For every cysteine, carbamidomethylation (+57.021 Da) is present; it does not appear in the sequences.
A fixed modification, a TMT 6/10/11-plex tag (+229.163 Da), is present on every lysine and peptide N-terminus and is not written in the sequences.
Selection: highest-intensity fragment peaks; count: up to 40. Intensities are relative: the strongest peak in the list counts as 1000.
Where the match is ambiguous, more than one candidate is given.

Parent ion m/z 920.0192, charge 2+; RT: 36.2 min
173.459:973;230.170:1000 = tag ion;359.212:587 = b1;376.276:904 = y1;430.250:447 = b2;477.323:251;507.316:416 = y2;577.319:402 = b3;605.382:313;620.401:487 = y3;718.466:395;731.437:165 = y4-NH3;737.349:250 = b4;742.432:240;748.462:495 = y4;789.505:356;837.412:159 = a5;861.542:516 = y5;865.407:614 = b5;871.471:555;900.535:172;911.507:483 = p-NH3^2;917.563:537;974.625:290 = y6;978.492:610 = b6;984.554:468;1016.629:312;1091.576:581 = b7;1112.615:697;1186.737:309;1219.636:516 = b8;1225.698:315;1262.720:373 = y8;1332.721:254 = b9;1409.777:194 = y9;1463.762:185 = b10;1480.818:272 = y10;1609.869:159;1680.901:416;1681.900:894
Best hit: EAFCQLLQLMK
Match confidence: very high, 99%
Not ruled out: none
Modifications: only the fixed ones
Mass error: +2.1 ppm
Matched intensity: 58%
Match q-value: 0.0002
Taxon: Homo sapiens
Observed mass: 1838.024 Da
Order not fixed by the main ion series: none

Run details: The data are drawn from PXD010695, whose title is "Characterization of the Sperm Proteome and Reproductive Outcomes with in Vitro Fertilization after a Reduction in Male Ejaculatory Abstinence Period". Source organism: Homo sapiens. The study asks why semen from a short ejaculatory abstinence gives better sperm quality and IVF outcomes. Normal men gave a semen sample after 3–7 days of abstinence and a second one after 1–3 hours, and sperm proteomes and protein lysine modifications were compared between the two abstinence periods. Sample details: material: sperm from semen; clinical group: normal. Proteins were proteolysed with trypsin. Spectra were recorded on Orbitrap Fusion using HCD fragmentation.